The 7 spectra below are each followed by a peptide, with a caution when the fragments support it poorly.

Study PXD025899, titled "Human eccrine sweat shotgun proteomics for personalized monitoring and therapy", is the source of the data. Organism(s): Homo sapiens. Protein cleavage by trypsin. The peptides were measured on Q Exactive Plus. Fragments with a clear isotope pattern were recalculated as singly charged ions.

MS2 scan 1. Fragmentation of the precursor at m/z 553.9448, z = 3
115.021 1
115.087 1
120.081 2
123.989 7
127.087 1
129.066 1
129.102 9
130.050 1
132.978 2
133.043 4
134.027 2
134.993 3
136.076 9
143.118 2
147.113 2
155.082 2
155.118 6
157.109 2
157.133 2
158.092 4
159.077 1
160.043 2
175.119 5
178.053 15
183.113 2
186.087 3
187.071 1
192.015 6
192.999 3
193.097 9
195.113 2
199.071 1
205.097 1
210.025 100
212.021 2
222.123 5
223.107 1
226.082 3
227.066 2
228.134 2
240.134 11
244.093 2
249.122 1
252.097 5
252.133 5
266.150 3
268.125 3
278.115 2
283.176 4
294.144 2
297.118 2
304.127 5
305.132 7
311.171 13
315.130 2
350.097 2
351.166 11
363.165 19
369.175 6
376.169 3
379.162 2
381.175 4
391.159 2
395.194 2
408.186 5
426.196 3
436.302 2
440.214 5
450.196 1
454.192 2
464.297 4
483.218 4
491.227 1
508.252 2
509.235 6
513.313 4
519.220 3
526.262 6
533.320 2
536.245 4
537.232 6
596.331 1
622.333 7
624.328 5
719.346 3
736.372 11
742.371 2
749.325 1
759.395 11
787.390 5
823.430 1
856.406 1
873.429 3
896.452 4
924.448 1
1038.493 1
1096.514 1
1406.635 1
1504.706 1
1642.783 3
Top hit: RPPLC[+57.0215]YHNGVQYR (confidence 90%)
Elemental formula: C73H110N24O19S | Calculated mass: 1658.8100 Da | Share of listed intensity explained: 17% | Cleavages seen: 6 of 12
Peak annotations: 133.043 imm C(cam) | 136.076 imm Y | 157.109 y1-H2O | 158.092 y1-NH3 | 175.119 y1 | 436.302 a4 | 464.297 b4 | 596.331 a5 | 622.333 y5 | 624.328 b5 | 719.346 y6-NH3 | 736.372 y6 | 759.395 a6 | 787.390 b6 | 856.406 y7-NH3 | 873.429 y7 | 896.452 a7 | 924.448 b7 | 1038.493 b8

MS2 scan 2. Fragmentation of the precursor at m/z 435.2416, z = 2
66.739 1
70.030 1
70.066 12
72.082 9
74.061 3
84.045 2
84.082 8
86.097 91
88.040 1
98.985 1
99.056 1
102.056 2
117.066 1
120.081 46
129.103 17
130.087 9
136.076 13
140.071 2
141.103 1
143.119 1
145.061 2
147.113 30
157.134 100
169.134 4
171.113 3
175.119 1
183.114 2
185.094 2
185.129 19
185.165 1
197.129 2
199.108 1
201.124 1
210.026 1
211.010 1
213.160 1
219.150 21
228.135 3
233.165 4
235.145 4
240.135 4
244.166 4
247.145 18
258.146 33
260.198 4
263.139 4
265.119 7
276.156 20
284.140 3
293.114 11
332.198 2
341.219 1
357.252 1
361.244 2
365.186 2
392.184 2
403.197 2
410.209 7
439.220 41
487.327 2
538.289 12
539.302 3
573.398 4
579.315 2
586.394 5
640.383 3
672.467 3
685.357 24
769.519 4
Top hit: ALFVYEK (confidence 98%)
Elemental formula: C43H64N8O11 | Calculated mass: 868.4695 Da | Share of listed intensity explained: 84% | Cleavages seen: 5 of 6
Peak annotations: 72.082 imm V | 84.045 imm E-H2O | 84.082 imm K-NH3 | 86.097 imm L/I | 102.056 imm E | 120.081 imm F | 129.103 y1-H2O | 130.087 y1-NH3 | 136.076 imm Y | 147.113 y1 | 157.134 a2 | 185.129 b2 | 219.150 int(FV-CO) | 235.145 int(VY-CO) | 247.145 int(FV) | 258.146 y2-H2O | 263.139 int(VY) | 265.119 int(YE-CO) | 276.156 y2 | 293.114 int(YE) | 332.198 b3 | 392.184 int(VYE) | 410.209 int(FVY) | 439.220 y3 | 538.289 y4 | 685.357 y5

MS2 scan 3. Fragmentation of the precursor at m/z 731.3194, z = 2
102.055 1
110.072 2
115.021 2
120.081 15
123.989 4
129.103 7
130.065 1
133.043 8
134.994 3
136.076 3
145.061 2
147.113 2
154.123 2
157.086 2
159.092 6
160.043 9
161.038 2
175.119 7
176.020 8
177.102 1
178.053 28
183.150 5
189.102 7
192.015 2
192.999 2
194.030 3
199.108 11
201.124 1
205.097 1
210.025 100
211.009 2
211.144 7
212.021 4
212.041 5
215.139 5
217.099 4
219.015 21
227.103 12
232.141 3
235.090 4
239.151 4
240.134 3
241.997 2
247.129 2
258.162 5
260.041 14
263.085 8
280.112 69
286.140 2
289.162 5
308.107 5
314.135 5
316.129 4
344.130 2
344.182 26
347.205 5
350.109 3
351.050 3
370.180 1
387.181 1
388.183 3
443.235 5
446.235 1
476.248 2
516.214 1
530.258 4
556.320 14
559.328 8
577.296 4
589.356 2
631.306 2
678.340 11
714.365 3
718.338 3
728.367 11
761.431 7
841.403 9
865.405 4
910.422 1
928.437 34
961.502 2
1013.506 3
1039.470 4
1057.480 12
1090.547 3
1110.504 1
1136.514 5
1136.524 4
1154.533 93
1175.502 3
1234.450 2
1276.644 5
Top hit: C[+57.0215]FPESYTTEATR (confidence 99%)
Elemental formula: C62H92N16O23S | Calculated mass: 1460.6242 Da | Share of listed intensity explained: 39% | Cleavages seen: 9 of 11
Peak annotations: 102.055 imm E | 120.081 imm F | 133.043 a1 | 136.076 imm Y | 175.119 y1 | 280.112 a2 | 308.107 b2 | 314.135 int(PES) | 347.205 y3 | 476.248 y4 | 577.296 y5 | 678.340 y6 | 841.403 y7 | 910.422 y8-H2O | 928.437 y8 | 1039.470 y9-H2O | 1057.480 y9 | 1136.524 y10-H2O | 1154.533 y10

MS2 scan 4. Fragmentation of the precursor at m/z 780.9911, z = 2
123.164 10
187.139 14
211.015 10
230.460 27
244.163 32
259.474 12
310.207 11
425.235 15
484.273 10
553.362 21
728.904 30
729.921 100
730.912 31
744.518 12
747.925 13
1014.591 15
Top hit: EVVPEKKVPLVVPK (confidence 60%)
Peak annotations: 244.163 y2 | 425.235 b4

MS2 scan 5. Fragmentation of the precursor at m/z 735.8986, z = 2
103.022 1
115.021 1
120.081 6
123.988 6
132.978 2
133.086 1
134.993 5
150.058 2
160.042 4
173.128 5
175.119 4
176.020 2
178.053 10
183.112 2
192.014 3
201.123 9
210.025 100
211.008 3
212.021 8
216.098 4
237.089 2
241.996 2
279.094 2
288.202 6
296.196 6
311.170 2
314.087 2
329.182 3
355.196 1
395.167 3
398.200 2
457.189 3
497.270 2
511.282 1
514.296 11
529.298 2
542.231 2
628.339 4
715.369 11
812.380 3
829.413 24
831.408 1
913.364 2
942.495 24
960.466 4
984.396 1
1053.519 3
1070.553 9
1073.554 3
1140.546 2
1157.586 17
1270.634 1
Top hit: LSLSQLNSNPELR (confidence 99%)
Elemental formula: C62H107N19O22 | Calculated mass: 1469.7838 Da | Share of listed intensity explained: 44% | Cleavages seen: 10 of 12
Peak annotations: 173.128 a2 | 175.119 y1 | 183.112 b2-H2O | 201.123 b2 | 216.098 int(SQ) | 288.202 y2 | 296.196 b3-H2O | 311.170 int(LSQ-H2O) | 329.182 int(LSQ) | 497.270 y4-NH3 | 511.282 b5-H2O | 514.296 y4 | 529.298 b5 | 628.339 y5 | 715.369 y6 | 812.380 y7-NH3 | 829.413 y7 | 942.495 y8 | 1053.519 y9-NH3 | 1070.553 y9 | 1157.586 y10

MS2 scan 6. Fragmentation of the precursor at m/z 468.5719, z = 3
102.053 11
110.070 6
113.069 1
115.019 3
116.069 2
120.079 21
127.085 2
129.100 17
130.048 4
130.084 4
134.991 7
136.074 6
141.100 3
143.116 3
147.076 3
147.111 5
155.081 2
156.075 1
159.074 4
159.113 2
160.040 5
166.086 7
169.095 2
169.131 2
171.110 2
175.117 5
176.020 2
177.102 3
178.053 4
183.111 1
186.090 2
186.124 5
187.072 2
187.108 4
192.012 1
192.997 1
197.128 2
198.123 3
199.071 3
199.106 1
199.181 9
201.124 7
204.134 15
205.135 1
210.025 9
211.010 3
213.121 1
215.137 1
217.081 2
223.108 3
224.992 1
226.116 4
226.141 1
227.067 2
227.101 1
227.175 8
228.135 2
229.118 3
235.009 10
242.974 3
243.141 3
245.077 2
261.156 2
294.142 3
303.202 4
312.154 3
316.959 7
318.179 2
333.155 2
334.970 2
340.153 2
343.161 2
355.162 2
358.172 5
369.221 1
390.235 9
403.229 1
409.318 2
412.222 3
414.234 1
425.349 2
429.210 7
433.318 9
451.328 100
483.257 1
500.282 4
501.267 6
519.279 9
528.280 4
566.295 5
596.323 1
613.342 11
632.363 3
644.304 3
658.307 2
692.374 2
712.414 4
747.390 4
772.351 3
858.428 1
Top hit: TPM[+15.9949]ITPDLESGVK (confidence 75%) / TPM[+15.9949]ITPDLESVGK (confidence 10%)
The peaks leave doubt about the order of one residue pair.
Peak annotations for the first candidate: 102.053 imm E | 130.084 y1-NH3 | 147.111 y1 | 171.110 a2 | 187.108 y4-NH3(2+) | 199.106 b2 | 303.202 y3 | 390.235 y4 | 501.267 y5-H2O | 519.279 y5 | 632.363 y6 | 747.390 y7 | 772.351 b7

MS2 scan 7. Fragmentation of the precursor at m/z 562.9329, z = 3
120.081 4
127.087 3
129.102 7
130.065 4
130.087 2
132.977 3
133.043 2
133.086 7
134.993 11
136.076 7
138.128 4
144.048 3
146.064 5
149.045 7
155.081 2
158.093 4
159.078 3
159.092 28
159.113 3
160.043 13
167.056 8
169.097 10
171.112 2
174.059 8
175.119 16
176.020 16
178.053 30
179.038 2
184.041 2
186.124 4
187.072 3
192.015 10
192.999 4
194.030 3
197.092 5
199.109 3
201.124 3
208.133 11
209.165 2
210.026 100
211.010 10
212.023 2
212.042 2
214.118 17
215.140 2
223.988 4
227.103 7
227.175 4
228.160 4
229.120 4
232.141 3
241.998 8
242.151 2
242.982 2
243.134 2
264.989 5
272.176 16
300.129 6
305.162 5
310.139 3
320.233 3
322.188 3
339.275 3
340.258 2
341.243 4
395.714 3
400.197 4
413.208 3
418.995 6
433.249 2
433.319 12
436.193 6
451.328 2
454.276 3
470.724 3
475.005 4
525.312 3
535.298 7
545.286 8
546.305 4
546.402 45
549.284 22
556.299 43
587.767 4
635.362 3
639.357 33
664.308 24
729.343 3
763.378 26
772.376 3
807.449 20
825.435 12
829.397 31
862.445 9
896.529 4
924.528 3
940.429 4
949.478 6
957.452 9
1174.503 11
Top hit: VNWIGC[+57.0215]QGSEPHFR (confidence 99%)
Elemental formula: C74H107N23O21S | Calculated mass: 1685.7733 Da | Share of listed intensity explained: 22% | Cleavages seen: 9 of 13
Peak annotations: 120.081 imm F | 133.043 imm C(cam) | 158.093 y1-NH3 | 159.092 imm W | 175.119 y1 | 186.124 a2 | 197.092 b2-NH3 | 214.118 b2 | 305.162 y2-NH3 | 322.188 y2 | 400.197 b3 | 470.724 y8-NH3(2+) | 556.299 y4 | 772.376 y6 | 829.397 y7 | 940.429 y8-NH3 | 957.452 y8 | 1174.503 y10